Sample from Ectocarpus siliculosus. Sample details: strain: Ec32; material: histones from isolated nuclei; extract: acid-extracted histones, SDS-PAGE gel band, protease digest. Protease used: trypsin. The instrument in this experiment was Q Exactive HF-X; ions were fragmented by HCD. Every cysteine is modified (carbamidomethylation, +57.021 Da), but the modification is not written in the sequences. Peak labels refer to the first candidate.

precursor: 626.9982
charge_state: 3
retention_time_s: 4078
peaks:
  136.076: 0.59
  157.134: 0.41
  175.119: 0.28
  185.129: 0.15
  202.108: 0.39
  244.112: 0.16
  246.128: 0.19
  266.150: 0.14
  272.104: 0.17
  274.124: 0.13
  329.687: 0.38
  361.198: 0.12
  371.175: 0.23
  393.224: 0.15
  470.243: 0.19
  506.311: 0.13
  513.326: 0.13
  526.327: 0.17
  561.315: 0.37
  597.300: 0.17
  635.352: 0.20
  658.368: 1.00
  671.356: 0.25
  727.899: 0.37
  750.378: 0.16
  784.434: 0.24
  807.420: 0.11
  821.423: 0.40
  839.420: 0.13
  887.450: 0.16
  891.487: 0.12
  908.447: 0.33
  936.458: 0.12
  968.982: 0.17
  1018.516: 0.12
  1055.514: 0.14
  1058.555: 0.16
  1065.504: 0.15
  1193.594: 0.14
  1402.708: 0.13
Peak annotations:
| m/z | ion |
|---|---|
| 175.119 | y1 |
| 361.198 | y2 |
| 561.315 | y4 |
| 658.368 | y5 |
| 329.687 | y5²⁺ |
| 821.423 | y6 |
| 936.458 | y7 |
| 1065.504 | y8 |
| 1193.594 | y9 |
| 597.300 | y9²⁺ |
| 185.129 | b2 |
| 1058.555 | b9 |
| 839.420 | y13-NH3²⁺ |
| 157.134 | a2 |
| 136.076 | immonium Y |
Likeliest peptide: ALQM(+15.99)LLKEDYPTVWR
Confidence: very strong
PTMs: oxidation on M4
Intensity explained: 49%
Bond coverage: 9 of 14
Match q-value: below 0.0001
From protein: MscS Mechanosensitive ion channel (Esi_0012_0102, D8LDI5)